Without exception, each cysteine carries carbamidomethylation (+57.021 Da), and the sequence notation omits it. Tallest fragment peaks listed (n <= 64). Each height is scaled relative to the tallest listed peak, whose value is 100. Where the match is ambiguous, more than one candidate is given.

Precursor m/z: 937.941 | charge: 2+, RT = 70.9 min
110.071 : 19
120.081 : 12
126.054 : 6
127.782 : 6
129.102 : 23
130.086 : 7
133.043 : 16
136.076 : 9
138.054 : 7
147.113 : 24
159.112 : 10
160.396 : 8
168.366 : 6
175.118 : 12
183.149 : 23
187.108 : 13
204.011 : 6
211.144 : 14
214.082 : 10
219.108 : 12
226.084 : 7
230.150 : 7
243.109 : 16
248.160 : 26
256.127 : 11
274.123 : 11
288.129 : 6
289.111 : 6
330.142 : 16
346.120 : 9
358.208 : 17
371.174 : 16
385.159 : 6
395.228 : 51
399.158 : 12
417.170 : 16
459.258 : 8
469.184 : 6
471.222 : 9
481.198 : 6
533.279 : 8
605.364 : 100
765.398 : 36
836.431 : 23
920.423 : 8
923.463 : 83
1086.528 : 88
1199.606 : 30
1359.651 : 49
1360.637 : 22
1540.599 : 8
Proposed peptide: VSSGGQCLYSACPIFTK (prob. 0.99)
Modified residues: only the fixed ones
Elemental formula: C81H127N21O26S2
Theoretical neutral mass: 1873.8703 Da
Protein match: Beta-defensin 1 (DEFB1, P60022)
Location: 38-54
Peak annotations: immonium F (120.081), y1-H2O (129.102), y1-NH3 (130.086), immonium C(cam) (133.043), immonium Y (136.076), y1 (147.113), a2 (159.112), internal PI-CO (183.149), b2 (187.108), internal PI (211.144), y2-H2O (230.150), internal GGQ (243.109), y2 (248.160), b3-H2O (256.127), internal CL (274.123), internal SGGQ (330.142), internal GQC (346.120), internal CPI (371.174), y3 (395.228), internal PIFT (459.258), y5 (605.364), y6 (765.398), y7 (836.431), y8 (923.463), y9 (1086.528), y10 (1199.606), y11 (1359.651)

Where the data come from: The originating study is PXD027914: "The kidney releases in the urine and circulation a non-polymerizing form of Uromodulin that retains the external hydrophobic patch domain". Organism of origin: Homo sapiens. The protease here was trypsin. Precursor fragmentation: HCD.